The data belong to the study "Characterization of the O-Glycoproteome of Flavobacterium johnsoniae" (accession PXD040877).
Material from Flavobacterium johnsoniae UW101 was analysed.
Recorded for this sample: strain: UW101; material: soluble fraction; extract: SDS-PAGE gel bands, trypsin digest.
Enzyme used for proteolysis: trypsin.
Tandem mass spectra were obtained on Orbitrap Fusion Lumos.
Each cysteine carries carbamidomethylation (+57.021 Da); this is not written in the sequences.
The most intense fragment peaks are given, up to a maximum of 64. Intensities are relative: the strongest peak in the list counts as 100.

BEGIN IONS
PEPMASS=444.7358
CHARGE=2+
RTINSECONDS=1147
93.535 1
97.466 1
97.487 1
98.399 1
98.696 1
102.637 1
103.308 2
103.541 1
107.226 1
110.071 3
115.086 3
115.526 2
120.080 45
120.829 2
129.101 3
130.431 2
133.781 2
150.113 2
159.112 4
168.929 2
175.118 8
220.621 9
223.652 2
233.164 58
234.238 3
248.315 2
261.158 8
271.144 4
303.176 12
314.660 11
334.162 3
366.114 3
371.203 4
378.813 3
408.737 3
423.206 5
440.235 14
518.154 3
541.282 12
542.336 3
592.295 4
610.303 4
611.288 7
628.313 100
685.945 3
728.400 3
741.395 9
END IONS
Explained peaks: 175.118 = y1, 303.176 = y3, 440.235 = y4, 220.621 = y4^2, 541.282 = y5, 271.144 = y5^2, 628.313 = y6, 314.660 = y6^2, 741.395 = y7, 371.203 = y7^2, 261.158 = b2, 423.206 = y4-17, 610.303 = y6-18, 611.288 = y6-17, 233.164 = a2, 110.071 = Imm-H, 120.080 = Imm-F
Proposed peptide: FISTHGAR
Certainty: secure
Other contenders: -
Modified residues: none
Molecular formula: C39H61N13O11
Theoretical neutral mass: 887.4613 Da
Explained intensity: 82%
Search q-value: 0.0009
Protein: DNA-directed RNA polymerase subunit beta' (rpoC, A5FIJ4)
Position in protein: 788-795
Species: Flavobacterium johnsoniae
Peptide ends: one end was not made by the enzyme
Order taken from the database: G6-A7